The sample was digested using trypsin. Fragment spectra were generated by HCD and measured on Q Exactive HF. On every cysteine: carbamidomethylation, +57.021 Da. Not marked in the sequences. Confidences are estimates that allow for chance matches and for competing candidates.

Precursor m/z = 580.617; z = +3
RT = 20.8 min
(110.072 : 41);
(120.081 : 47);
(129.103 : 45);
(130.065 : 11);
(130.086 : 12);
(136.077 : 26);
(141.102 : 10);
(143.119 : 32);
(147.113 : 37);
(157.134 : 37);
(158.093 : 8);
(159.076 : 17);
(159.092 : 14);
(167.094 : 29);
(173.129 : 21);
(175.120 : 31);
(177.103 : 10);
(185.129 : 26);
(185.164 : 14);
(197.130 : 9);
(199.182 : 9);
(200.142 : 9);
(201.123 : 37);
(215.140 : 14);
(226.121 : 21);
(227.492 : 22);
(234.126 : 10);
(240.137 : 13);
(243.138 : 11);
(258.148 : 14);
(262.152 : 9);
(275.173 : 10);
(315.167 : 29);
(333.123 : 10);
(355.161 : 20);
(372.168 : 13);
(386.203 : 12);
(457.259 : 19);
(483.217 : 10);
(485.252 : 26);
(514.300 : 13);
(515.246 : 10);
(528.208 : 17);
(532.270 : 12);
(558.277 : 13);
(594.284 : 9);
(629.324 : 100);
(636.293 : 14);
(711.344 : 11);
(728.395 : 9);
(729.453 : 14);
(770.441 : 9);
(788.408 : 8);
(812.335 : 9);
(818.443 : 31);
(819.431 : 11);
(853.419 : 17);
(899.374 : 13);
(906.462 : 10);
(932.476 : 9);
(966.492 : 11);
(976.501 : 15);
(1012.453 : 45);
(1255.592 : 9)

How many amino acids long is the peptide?
Its length is 14 residues.

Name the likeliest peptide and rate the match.
LSFHPEWDVPQEQK - firm

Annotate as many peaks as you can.
147.113 y1+; 275.173 y2+; 532.270 y4+; 629.324 y5+; 315.167 y5++; 728.395 y6+; 515.246 y8++; 1255.592 y10+; 201.123 b2+; 485.252 b4+; 711.344 b6+; 1012.453 b8+; 129.103 y1-H2O+; 130.086 y1-NH3+; 258.148 y2-NH3+; 386.203 y3-H2O+; 234.126 b4-H2O++; 173.129 a2+; 457.259 a4+; 197.130 internal-VP; 226.121 internal-PQ; 355.161 internal-PQE; 372.168 internal-SFH; 483.217 internal-PQEQ; 528.208 internal-PEWD; 110.072 immonium H; 120.081 immonium F; 159.092 immonium W

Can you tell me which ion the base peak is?
Ion y5+ is the peak at m/z 629.324: the last 5 residues (PQEQK), charge 1+.

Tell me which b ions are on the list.
b2, b4, b6 and b8.

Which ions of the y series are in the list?
y1, y2, y4, y5, y6, y8 and y10.

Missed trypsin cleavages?
It has none.